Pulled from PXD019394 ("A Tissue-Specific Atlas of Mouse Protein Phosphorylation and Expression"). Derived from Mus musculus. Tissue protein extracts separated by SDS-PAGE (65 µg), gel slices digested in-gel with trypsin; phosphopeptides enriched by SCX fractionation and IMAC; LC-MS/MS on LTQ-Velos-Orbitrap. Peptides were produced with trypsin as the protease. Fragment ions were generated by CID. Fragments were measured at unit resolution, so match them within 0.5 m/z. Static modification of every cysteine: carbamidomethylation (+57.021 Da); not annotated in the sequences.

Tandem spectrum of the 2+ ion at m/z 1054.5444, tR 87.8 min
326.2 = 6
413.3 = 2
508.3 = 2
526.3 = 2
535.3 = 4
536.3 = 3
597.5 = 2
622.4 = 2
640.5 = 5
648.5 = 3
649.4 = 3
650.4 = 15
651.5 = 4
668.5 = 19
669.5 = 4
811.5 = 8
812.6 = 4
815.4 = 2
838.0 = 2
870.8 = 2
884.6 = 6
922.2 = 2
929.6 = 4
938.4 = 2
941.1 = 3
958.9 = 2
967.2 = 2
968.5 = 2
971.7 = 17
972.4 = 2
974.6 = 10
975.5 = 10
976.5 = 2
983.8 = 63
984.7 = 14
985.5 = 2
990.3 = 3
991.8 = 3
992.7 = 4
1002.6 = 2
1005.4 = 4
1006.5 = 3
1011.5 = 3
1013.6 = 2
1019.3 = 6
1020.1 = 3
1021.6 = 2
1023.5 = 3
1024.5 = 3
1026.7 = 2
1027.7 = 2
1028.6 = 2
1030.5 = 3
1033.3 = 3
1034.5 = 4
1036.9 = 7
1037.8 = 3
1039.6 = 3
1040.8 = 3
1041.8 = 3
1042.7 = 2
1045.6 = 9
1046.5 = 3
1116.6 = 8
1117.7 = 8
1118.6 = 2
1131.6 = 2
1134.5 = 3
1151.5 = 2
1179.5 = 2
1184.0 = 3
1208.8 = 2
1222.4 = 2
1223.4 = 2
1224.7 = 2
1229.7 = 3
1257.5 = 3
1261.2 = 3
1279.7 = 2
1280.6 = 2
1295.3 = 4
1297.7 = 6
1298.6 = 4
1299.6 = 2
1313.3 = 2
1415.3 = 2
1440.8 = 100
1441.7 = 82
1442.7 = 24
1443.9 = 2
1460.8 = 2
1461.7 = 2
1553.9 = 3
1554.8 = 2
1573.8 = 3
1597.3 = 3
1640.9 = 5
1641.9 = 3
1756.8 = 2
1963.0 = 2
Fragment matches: 535.3 [y4]; 648.5 [y5]; 650.4 [b7-H2O]; 651.5 [b7-H2O M+1]; 668.5 [b7]; 669.5 [b7 M+1]; 811.5 [y6]; 812.6 [y6 M+1]; 974.6 [y7 or b10-H2O]; 975.5 [b10-NH3]; 976.5 [b10-NH3 M+1]; 983.8 [y17^2+]; 992.7 [b10]; 1019.3 [y18^2+]; 1045.6 [y8]; 1117.7 [b12-NH3]; 1118.6 [b12-NH3 M+1]; 1134.5 [b12]; 1229.7 [y10]; 1279.7 [b13-H2O]; 1297.7 [b13]; 1298.6 [b13 M+1]; 1440.8 [y12]; 1441.7 [y12 M+1]; 1460.8 [b14]; 1461.7 [b14 M+1]; 1553.9 [y13]; 1554.8 [y13 M+1]; 1573.8 [b15]; 1640.9 [y14]; 1641.9 [y14 M+1]
Interpretation: AAPLDSIPNLAAYYIDCIK (prob. 0.99)
Formula: C96H150N22O29S; Monoisotopic mass: 2107.0660 Da; Precursor mass error: +3.9 ppm; Matched intensity: 63%; Bond coverage: 12 of 18; Protein: Fatty acid synthase (Fasn, P19096); Position in protein: 2269-2287; Termini: one end was not made by the enzyme; Order not fixed by the main ion series: P3-D5, P8-N9, D16-K19